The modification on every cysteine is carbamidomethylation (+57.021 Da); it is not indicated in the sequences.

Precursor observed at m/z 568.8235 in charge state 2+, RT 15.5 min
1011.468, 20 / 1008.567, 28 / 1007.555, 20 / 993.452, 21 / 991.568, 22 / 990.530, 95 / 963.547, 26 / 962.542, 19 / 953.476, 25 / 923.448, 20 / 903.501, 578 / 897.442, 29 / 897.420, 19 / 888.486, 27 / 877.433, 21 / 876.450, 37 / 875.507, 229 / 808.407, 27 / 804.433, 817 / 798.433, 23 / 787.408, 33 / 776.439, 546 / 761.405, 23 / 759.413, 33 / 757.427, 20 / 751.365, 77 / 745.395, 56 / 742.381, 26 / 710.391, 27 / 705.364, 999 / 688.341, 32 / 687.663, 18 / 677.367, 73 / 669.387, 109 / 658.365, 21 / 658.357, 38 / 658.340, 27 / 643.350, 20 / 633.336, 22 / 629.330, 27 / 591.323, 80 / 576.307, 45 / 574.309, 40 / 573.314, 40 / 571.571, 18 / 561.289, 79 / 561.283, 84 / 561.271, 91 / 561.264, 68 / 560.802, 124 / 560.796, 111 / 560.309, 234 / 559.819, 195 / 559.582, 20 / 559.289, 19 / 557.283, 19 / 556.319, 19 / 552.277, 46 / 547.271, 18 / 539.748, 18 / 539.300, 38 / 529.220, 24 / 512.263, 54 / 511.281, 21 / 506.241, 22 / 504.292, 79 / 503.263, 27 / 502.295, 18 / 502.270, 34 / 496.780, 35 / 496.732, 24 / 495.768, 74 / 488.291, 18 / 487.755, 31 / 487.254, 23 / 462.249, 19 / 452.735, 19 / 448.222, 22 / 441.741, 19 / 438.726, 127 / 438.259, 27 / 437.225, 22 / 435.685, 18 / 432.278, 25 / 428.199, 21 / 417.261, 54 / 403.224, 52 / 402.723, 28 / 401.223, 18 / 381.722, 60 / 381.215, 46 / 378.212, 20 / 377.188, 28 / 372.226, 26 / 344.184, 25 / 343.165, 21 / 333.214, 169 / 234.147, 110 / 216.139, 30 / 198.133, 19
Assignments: 234.15 (y2+); 333.21 (y3+); 432.28 (y4+); 417.26 (b3+); 504.29 (b4+); 591.32 (b5+); 705.36 (b6+); 804.43 (b7+); 402.72 (b7++); 903.50 (b8+); 990.53 (b9+); 495.77 (b9++); 962.54 (y9-H2O+); 573.31 (b5-H2O+); 574.31 (b5-NH3+); 688.34 (b6-NH3+); 344.18 (b6-H2O++); 787.41 (b7-NH3+); 487.25 (b9-NH3++); 677.37 (a6+); 776.44 (a7+); 875.51 (a8+); 559.82 (prec-H2O++); 560.31 (prec-NH3++)
First choice: RFISSNVVSK
Match confidence: confident
Chemical formula: C50H85N15O15; Error: -2.2 ppm; Bonds covered: 7 of 9; Protein match: DUF937 domain containing protein (BB050_01233, A0AAC9D2D2); Residues: 11-20; Measured neutral mass: 1135.632 Da

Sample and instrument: Species: Flavobacterium sp. F52. The sample: strain: DSM2064 (UW101); material: whole cells; medium: minimal A medium with xyloglucan. Protease: trypsin. Instrument | Orbitrap Fusion.